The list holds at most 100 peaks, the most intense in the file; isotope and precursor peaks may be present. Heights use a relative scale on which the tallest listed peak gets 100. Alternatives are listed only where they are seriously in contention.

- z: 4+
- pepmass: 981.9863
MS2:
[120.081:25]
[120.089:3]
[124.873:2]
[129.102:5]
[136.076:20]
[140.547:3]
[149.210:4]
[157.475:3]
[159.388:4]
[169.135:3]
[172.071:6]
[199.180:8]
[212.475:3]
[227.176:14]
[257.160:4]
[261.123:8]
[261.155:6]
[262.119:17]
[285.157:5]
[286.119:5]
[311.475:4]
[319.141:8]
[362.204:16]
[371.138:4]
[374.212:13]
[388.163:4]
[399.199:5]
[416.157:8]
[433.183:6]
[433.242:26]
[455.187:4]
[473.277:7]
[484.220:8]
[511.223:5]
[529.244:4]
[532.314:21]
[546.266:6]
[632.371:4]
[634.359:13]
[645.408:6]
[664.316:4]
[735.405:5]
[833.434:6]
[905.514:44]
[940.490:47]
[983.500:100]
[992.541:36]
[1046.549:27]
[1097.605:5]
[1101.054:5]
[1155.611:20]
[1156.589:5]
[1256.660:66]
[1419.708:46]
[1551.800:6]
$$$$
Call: LIVDEENRKPVEENLYEQYELM[Oxidation]QPVDTPLYNK
How sure: 0.90
Other possibilities: none found
Molecular formula: C174H270N42O59S; Monoisotopic mass: 3923.9139 Da; Error: +0.6 ppm; Explained intensity: 16%; Cleavages seen: 8 of 31; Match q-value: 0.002; Observed mass: 3923.916 Da
Fragment assignments: 261.155 = y2, 634.359 = y5, 735.405 = y6, 1046.549 = y9, 227.176 = b2, 1097.605 = b9, 1551.800 = b13, 833.434 = b14++, 129.102 = y1-H2O, 1156.589 = y10-H2O, 199.180 = a2, 136.076 = immonium Y

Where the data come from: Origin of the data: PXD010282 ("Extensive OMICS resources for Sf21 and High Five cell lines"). Organisms in this study: Spodoptera frugiperda and Trichoplusia ni. Recorded for this sample: strain: High Five; material: cells; extract: tryptic peptides, high pH reversed-phase prefractionated; method: MaxQuant Andromeda peak list, HCD FTMS. The peptides result from digestion with trypsin. Fragments with a clear isotope pattern were recalculated as singly charged ions.